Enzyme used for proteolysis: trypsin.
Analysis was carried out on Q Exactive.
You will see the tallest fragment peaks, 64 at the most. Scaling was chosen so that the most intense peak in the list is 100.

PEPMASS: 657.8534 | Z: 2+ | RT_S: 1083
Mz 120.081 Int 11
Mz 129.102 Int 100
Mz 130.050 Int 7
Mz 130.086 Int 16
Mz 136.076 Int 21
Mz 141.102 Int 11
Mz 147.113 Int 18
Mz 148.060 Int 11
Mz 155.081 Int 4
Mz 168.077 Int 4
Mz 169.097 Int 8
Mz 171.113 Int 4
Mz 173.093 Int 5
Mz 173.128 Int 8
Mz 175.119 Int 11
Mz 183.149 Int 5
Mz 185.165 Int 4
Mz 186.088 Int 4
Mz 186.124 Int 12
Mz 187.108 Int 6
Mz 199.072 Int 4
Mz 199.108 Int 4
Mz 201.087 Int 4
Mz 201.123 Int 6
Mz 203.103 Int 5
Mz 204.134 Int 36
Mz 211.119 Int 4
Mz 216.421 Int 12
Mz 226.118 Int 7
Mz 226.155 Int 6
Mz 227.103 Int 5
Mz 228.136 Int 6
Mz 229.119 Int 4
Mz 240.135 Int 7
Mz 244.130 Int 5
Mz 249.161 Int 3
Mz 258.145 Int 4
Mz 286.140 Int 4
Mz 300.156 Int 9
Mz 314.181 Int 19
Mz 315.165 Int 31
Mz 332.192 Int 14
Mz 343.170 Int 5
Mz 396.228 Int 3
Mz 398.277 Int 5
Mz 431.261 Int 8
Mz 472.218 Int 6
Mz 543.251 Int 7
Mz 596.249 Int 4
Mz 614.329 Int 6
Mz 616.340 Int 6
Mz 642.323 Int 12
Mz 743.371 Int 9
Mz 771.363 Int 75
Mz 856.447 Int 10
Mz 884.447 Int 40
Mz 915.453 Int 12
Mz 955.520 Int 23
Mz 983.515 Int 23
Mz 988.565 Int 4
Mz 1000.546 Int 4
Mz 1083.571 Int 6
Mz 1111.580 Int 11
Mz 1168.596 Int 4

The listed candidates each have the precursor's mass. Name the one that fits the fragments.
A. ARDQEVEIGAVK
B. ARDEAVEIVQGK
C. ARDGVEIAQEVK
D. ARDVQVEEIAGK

Answer: B

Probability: 99%
Fragment matches: 147.113: y1 | 204.134: y2 | 332.192: y3 | 431.261: y4 | 343.170: b3 | 472.218: b4 | 543.251: b5 | 642.323: b6 | 771.363: b7 | 884.447: b8 | 983.515: b9 | 1111.580: b10 | 1168.596: b11 | 129.102: y1-H2O | 130.086: y1-NH3 | 186.124: y2-H2O | 187.108: y2-NH3 | 314.181: y3-H2O | 315.165: y3-NH3 | 211.119: b2-NH3 | 614.329: a6 | 743.371: a7 | 856.447: a8 | 955.520: a9 | 171.113: internal AV | 173.093: internal EA-CO | 186.088: internal QG | 201.087: internal EA | 201.123: internal VE-CO | 228.136: internal VQ | 229.119: internal VE | 300.156: internal EAV